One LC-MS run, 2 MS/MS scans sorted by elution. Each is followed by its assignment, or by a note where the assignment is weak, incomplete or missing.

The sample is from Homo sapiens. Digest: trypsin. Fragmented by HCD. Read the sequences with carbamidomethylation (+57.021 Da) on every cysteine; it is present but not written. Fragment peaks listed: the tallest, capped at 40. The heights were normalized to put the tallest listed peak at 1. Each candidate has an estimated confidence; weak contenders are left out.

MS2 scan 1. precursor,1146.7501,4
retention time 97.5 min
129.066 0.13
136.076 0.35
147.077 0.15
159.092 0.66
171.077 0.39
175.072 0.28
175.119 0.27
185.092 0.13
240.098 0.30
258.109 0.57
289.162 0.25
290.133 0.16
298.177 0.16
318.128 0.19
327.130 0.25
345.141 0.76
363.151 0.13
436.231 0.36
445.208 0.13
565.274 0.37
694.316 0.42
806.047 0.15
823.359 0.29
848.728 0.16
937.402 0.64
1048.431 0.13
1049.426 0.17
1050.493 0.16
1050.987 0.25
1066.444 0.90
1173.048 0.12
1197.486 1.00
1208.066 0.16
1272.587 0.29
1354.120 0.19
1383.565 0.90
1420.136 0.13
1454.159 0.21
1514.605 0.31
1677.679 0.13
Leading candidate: SSTSPSIINEDVIINGHSHEDDNPFAEYMWMENEEEFNR via the M+1 peak [70%]; else SSTSPSIINEDVIIN[+0.9840]GHSHEDDNPFAEYMWMENEEEFNR [15%]; else another sequence or form [15%]
Either deamidation, or the instrument picked a heavier isotope.
Marked peaks (first sequence):
129.066 0.13 ?
136.076 0.35 imm(Y)
147.077 0.15 a2
159.092 0.66 imm(W)
171.077 0.39 ?
175.072 0.28 b2
175.119 0.27 y1
185.092 0.13 SP internal
240.098 0.30 ?
258.109 0.57 b3-H2O
289.162 0.25 y2
290.133 0.16 MW-CO internal
298.177 0.16 PSI internal
318.128 0.19 MW internal
327.130 0.25 DNP internal
345.141 0.76 b4-H2O
363.151 0.13 b4
436.231 0.36 y3
445.208 0.13 PFAE internal
565.274 0.37 y4
694.316 0.42 y5
806.047 0.15 ?
823.359 0.29 y6
848.728 0.16 ?
937.402 0.64 y7
1048.431 0.13 y8-H2O
1049.426 0.17 y8-NH3
1050.493 0.16 ?
1050.987 0.25 b20-NH3++
1066.444 0.90 y8
1173.048 0.12 ?
1197.486 1.00 y9
1208.066 0.16 ?
1272.587 0.29 ?
1354.120 0.19 ?
1383.565 0.90 y10
1420.136 0.13 ?
1454.159 0.21 ?
1514.605 0.31 y11
1677.679 0.13 y12

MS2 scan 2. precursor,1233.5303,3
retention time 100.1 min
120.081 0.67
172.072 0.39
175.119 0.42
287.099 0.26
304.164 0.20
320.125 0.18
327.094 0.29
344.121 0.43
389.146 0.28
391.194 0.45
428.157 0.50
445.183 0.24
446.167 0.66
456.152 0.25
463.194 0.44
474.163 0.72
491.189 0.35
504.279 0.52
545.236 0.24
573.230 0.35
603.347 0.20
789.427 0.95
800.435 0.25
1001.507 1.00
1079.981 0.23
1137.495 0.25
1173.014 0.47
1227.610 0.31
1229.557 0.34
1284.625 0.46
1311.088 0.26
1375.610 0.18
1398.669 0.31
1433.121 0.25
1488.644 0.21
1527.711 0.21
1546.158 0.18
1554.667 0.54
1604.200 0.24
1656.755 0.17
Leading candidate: NGDGFVDQDEYIADMFSHEENGPEPDWVLSER via the M+1 peak [90%]
Share of listed intensity explained: 84%
Marked peaks:
120.081 0.67 imm(F)
172.072 0.39 b2
175.119 0.42 y1
287.099 0.26 b3
304.164 0.20 y2
320.125 0.18 DGF internal
327.094 0.29 b4-NH3
344.121 0.43 b4
389.146 0.28 ?
391.194 0.45 y3
428.157 0.50 ?
445.183 0.24 ?
446.167 0.66 ?
456.152 0.25 ?
463.194 0.44 a5
474.163 0.72 b5-NH3
491.189 0.35 b5
504.279 0.52 y4
545.236 0.24 ?
573.230 0.35 b6-NH3
603.347 0.20 y5
789.427 0.95 y6
800.435 0.25 ?
1001.507 1.00 y8
1079.981 0.23 y18++
1137.495 0.25 y19++
1173.014 0.47 y20++
1227.610 0.31 y10
1229.557 0.34 y21++
1284.625 0.46 y11
1311.088 0.26 y22++
1375.610 0.18 y23++
1398.669 0.31 y12
1433.121 0.25 y24++
1488.644 0.21 y25-NH3++
1527.711 0.21 y13
1546.158 0.18 y26-NH3++
1554.667 0.54 y26++
1604.200 0.24 y27++
1656.755 0.17 y14